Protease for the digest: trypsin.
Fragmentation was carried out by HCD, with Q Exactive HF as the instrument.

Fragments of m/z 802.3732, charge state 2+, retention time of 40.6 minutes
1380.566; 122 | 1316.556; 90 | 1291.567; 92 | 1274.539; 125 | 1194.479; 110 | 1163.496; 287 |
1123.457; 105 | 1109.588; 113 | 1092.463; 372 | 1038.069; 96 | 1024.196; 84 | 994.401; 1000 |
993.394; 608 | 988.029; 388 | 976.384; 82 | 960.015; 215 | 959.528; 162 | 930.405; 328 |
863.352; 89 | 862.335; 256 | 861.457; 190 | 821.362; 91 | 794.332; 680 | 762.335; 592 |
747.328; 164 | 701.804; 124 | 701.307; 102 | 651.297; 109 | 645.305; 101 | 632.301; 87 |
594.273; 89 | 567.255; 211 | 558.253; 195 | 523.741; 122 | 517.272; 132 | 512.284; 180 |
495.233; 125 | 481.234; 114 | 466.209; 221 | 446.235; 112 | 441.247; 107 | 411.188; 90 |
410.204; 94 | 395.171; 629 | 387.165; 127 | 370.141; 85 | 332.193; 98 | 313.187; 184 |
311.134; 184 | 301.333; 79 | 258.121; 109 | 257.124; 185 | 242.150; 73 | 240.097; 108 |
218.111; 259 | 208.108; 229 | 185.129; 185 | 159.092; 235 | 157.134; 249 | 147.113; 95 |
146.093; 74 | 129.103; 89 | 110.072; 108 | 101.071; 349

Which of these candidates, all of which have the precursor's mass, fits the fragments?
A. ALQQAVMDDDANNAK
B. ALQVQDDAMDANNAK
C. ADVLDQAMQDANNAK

Result: A, ALQQAVMDDDANNAK.

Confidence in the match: 99%
Annotated peaks: y1 147.113; y3 332.193; y4 446.235; y5 517.272; y6 632.301; y7 747.328; y9 993.394; y10 1092.463; y11 1163.496; y12 1291.567; b2 185.129; b3 313.187; b4 441.247; b5 512.284; y1-18 129.103; y12-17 1274.539; y13-18(2+) 701.307; y13-17(2+) 701.804; a2 157.134; imm. Q 101.071